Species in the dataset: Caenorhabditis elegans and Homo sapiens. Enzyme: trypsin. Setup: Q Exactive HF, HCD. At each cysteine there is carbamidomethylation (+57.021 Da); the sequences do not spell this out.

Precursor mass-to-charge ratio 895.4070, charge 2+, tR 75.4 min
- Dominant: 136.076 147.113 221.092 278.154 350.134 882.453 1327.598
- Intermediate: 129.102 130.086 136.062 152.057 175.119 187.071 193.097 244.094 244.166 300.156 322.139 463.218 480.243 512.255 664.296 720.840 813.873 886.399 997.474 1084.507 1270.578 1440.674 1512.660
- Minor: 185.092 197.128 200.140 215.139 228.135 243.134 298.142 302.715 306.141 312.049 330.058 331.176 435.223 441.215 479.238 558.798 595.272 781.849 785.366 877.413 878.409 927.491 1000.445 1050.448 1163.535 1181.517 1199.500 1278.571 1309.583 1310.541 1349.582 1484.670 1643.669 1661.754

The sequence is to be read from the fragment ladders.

The precursor ion (m/z 895.4070, charge 2+) has a neutral mass of 1788.799 Da.

Beginning at water plus a proton (19.018), read the y ions from the C-terminus:
y1 147.113: +128.095 = K
y2 278.154: +131.041 = M
y3 441.215: +163.061 = Y
y4 512.255: +71.040 = A
y 882.453: +370.198 = a gap of unknown composition
y 997.474: +115.021 = D
y 1084.507: +87.033 = S
y 1270.578: +186.071 = a gap consistent with W, or A + D, or E + G
y 1327.598: +57.020 = G
y 1440.674: +113.076 = L/I
Beyond the last y ion, up to the whole peptide (MH+): 349.13 = a gap consistent with W + Y

The b ladder begins at 1.007 (a proton) and is read from the N-terminus:
b2 221.092: +220.085 = a gap consistent with G + Y
b3 350.134: +129.042 = E
b4 463.218: +113.084 = L/I
b 1163.535: +700.317 = a gap of unknown composition
b 1278.571: +115.036 = D
b 1512.660: +234.089 = a gap consistent with A + Y, or F + S
From the last b ion to the whole peptide (MH+ - H2O): 259.14 = a gap consistent with K + M

Across the two ladders, b 1163.535 to the complement of y 882.453: 255.17 = a gap consistent with R + V

Combined: (220.085 Da)ELG(186.071 Da)SD(255.17 Da)DAYMK. These steps give only the mass of each gap. L stands for leucine or isoleucine, which have the same mass.

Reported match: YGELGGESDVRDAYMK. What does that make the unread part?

220.085: YG, 220.085 by calculation
186.071: GE, 186.064 by calculation
255.17: VR, 255.170 by calculation
Its calculated mass is 1788.799 Da, and the precursor gives 1788.799.

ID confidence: firm, 99%
Peak assignments: 147.113 y1; 278.154 y2; 441.215 y3; 512.255 y4; 882.453 y7; 997.474 y8; 1084.507 y9; 1270.578 y11; 1327.598 y12; 664.296 y12(2+); 1440.674 y13; 720.840 y13(2+); 785.366 y14(2+); 813.873 y15(2+); 221.092 b2; 350.134 b3; 463.218 b4; 1163.535 b11; 1278.571 b12; 1349.582 b13; 1512.660 b14; 129.102 y1-18; 130.086 y1-17; 1309.583 y12-18; 193.097 a2; 322.139 a3; 435.223 a4; 1484.670 a14; 886.399 prec-18(2+); 187.071 internal-GE; 215.139 internal-EL-28; 228.135 internal-LGG; 243.134 internal-EL; 244.094 internal-GGE; 300.156 internal-GEL; 136.076 imm(Y)